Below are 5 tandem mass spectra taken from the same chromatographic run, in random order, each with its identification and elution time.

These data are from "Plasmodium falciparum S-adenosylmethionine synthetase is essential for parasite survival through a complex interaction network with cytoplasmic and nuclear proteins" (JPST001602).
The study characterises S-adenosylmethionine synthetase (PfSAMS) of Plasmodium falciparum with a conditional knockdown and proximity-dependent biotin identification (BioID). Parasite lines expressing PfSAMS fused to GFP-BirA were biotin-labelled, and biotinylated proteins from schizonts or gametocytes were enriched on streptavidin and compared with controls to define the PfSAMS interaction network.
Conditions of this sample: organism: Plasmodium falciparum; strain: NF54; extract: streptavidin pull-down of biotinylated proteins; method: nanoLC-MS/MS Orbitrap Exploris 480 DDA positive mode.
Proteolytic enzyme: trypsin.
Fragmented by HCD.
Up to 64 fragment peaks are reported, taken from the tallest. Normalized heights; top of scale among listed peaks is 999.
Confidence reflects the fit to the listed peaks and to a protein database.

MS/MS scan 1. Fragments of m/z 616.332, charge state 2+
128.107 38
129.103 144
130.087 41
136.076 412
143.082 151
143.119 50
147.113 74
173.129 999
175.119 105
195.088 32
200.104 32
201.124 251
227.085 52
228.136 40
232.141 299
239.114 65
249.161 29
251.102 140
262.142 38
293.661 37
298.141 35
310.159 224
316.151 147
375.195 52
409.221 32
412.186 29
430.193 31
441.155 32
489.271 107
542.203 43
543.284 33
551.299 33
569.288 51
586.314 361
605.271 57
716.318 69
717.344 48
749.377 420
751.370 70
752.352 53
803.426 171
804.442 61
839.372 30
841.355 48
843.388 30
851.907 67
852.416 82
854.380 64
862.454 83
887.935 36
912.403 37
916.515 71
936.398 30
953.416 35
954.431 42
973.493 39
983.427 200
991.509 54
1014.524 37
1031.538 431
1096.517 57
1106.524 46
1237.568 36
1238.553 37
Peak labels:
147.113 → y1 +K
262.142 → y2 +D
489.271 → y4 +NL
803.426 → y7 +SNI
916.515 → y8 +L
1031.538 → y9 +D
201.124 → b2 +TV
316.151 → b3 +D
129.103 → y1-H2O
130.087 → y1-NH3
1014.524 → y9-NH3
298.141 → b3-H2O
173.129 → a2
430.193 → int. DLSN
Rank 1: TVDLSNINLDK
Reliability: 99%
RT (min): 27.9

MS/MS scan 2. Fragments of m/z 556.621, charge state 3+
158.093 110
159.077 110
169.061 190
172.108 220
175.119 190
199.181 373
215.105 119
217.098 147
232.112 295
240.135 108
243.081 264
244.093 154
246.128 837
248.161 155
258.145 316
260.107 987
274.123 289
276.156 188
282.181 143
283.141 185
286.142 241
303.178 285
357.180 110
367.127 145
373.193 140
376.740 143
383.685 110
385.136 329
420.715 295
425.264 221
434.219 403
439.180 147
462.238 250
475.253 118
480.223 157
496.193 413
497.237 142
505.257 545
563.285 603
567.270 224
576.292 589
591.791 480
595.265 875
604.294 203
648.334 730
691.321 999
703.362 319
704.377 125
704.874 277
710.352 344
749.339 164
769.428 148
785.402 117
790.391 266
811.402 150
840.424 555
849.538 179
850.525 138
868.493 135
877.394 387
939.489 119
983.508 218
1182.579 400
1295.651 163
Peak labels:
475.253 → y4
604.294 → y5 +E
703.362 → y6 +V
840.424 → y7 +H
420.715 → y7++
939.489 → y8 +V
563.285 → y10++ +DA
1182.579 → y11 +G
591.791 → y11++
1295.651 → y12 +L
648.334 → y12++
704.874 → y13++ +I
260.107 → b2 +VC(+57.02)
373.193 → b3 +I
258.145 → y2-NH3
232.112 → a2
244.093 → int. GDA
286.142 → int. LGD
357.180 → int. LGDA
Rank 1: VC(+57.02)ILGDAVHVEEAQK
Reliability: 99%
Probably co-isolated: DWHGVPGQVDAAMAGR/3 at m/z 556.27, with y1 175.119, y3 303.178, y4 434.219, b4 496.193, y5 505.257, y6 576.292, b5 595.265, y7 691.321, b7 749.339, y8 790.391, b8 877.394
RT (min): 27.2

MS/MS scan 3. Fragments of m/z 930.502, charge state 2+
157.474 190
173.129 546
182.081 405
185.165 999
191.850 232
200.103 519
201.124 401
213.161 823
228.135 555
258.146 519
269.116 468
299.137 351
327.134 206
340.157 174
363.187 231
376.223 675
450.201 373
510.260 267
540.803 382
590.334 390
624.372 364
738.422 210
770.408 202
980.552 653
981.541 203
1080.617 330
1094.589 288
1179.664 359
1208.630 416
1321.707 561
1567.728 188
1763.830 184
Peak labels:
363.187 → y3 +SEK
510.260 → y4 +F
770.408 → y6 +FI
980.552 → y8 +PL
1094.589 → y9 +N
1208.630 → y10 +N
1321.707 → y11 +L
213.161 → b2 +VI
376.223 → b3 +Y
258.146 → y2-H2O
185.165 → a2
228.135 → int. LN
299.137 → int. YY-CO
327.134 → int. YY
Rank 1: VIYYLNNPLFIFSEK
Reliability: 99%
RT (min): 45.9

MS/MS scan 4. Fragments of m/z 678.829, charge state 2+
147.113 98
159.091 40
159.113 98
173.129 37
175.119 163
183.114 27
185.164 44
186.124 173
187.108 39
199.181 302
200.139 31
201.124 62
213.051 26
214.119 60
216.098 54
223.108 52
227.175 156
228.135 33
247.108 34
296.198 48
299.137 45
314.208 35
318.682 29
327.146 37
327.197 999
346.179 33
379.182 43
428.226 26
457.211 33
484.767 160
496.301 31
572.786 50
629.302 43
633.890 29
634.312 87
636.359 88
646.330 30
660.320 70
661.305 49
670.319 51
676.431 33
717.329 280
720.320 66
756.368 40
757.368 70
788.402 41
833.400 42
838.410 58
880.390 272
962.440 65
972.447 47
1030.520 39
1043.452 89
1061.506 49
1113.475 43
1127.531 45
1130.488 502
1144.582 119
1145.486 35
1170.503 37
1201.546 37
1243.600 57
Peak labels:
175.119 → y1 +R
717.329 → y6
880.390 → y7 +Y
1043.452 → y8 +Y
1130.488 → y9 +S
227.175 → b2 +IL
314.208 → b3 +S
296.198 → b3-H2O
199.181 → a2
670.319 → prec-NH3++
Rank 1: ILSYYGNQNER
Reliability: 90%
Probably co-isolated: IHSGSFQSQVELSNDQEK/3 at m/z 678.33, with y1 147.113, b6 629.302, y6 720.320, b7 757.368, y7 833.400, y8 962.440, b9 972.447, y9 1061.506
RT (min): 21.0

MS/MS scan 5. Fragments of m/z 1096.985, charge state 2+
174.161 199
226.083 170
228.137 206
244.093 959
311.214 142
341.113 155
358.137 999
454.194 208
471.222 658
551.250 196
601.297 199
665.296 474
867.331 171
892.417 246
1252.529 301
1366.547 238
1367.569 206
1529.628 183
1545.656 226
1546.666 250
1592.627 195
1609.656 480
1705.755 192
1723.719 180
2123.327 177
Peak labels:
551.250 → y4
665.296 → y5 +N
892.417 → y7 +NI
1252.529 → y10 +NMD
1609.656 → y13 +NEN
244.093 → b2 +NE
358.137 → b3 +N
471.222 → b4 +L
601.297 → y5-CH4SO
1545.656 → y13-CH4SO
1592.627 → y13-NH3
226.083 → b2-H2O
341.113 → b3-NH3
454.194 → b4-NH3
1546.666 → y13-CH4SO M+1
Rank 1: NENLLNENNMDNINM(+15.99)QEK
Reliability: 99%
RT (min): 25.0